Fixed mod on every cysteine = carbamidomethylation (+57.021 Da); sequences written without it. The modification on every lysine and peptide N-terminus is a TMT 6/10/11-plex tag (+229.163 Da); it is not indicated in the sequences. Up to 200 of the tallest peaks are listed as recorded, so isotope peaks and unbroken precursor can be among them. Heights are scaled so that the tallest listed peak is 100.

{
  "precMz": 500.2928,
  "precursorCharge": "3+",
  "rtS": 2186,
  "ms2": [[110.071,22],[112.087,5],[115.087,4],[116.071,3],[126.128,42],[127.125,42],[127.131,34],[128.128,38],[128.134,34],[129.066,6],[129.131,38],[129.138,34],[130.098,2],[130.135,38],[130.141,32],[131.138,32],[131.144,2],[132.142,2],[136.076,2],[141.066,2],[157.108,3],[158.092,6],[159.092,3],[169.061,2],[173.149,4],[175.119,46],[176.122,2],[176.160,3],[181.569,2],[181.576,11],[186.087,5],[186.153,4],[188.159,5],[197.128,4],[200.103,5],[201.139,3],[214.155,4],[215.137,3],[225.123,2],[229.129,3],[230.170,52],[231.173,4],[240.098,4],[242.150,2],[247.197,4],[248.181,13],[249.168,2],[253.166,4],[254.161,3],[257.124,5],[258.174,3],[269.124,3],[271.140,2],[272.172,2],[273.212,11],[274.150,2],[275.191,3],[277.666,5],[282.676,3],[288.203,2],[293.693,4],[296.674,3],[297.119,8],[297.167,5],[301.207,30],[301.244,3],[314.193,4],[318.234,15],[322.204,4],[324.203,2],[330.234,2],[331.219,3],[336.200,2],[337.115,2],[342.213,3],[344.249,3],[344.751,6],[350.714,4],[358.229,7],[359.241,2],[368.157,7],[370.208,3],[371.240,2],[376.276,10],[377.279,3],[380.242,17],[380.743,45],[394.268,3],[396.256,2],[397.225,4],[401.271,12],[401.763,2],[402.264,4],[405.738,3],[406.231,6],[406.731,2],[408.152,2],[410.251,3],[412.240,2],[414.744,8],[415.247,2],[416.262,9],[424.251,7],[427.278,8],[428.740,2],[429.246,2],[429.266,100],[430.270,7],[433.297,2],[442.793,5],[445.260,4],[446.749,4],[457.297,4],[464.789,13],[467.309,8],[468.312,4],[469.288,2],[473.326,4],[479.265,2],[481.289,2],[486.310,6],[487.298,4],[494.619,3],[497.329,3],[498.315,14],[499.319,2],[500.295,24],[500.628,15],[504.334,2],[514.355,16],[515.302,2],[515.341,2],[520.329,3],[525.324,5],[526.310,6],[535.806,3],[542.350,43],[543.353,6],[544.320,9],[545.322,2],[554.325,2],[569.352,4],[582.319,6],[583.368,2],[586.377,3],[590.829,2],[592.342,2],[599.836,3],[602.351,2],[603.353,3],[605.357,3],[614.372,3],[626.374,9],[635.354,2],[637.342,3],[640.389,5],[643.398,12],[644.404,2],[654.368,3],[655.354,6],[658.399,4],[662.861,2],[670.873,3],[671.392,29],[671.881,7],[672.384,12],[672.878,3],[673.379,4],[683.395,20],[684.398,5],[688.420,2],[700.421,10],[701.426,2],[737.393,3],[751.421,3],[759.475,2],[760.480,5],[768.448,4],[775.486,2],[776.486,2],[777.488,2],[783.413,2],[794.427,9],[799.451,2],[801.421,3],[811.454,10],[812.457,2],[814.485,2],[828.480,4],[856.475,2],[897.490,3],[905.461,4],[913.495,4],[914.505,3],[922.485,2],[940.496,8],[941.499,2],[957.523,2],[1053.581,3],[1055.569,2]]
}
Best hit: AQLEQGGAALRR (very strong)
Modified residues: only the fixed ones
Calculated mass: 1497.8579 Da
Error: -0.9 ppm
Explained intensity: 65%
Backbone bonds with an ion: 11 of 11
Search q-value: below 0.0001
Neutral mass: 1497.857 Da
Interpreted peaks: y1 175.119, y2 331.219, y4 515.341, y4++ 258.174, y5 586.377, y5++ 293.693, y6 643.398, y6++ 322.204, y7 700.421, y7++ 350.714, y8 828.480, y8++ 414.744, y9 957.523, y9++ 479.265, y10++ 535.806, y11++ 599.836, b1 301.207, b2 429.266, b3 542.350, b4 671.392, b5 799.451, b6 856.475, b7 913.495, b9 1055.569, y1-H2O 157.108, y1-NH3 158.092, y2-NH3 314.193, y3-NH3 427.278, y4-H2O 497.329, y4-NH3 498.315, y5-NH3 569.352, y6-NH3 626.374, y7-NH3 683.395, y8-NH3 811.454, y8-NH3++ 406.231, y9-NH3 940.496, y10-NH3 1053.581, y11-H2O++ 590.829, b2-NH3 412.240, b3-NH3 525.324, b4-NH3 654.368, a1 273.212, a2 401.271, a3 514.355, precursor-NH3+++ 494.619, precursor+++ 500.295, internal GA 129.066, internal QG 186.087, internal GAA 200.103, internal QL-CO 214.155, internal QL 242.150, internal GGAA 257.124, immonium R-NH3 112.087, whole tag 230.170, tag reporter 126.128, tag reporter 127.125, tag reporter 127.131, tag reporter 128.128, tag reporter 128.134, tag reporter 129.131, tag reporter 129.138, tag reporter 130.135, tag reporter 130.141, tag reporter 131.138, tag reporter 131.144, tag reporter M+1 132.142, y1 M+1 176.122, whole tag M+1 231.173, y8-NH3++ M+1 406.731, y8++ M+1 415.247, b2 M+1 430.270, y4-NH3 M+1 499.319, precursor+++ M+1 500.628, b3 M+1 543.353, y6 M+1 644.404, y7-NH3 M+1 684.398, y7 M+1 701.426, y8-NH3 M+1 812.457, b7 M+1 914.505, y9-NH3 M+1 941.499

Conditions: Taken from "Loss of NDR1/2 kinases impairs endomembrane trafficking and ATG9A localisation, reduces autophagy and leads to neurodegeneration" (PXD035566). Material from Mus musculus was analysed. Experimental condition: strain: C57BL/6J background; material: hippocampus; time: postnatal day 20; extract: total proteome (phospho-enrichment flow-through), high-pH reversed-phase fraction; tmt mix: 5 control and 5 Ndr1/2 double knockout hippocampi; fraction: high-pH fraction 4. Proteins were cut into peptides with trypsin. Fragmentation by HCD; spectra measured on Orbitrap Eclipse.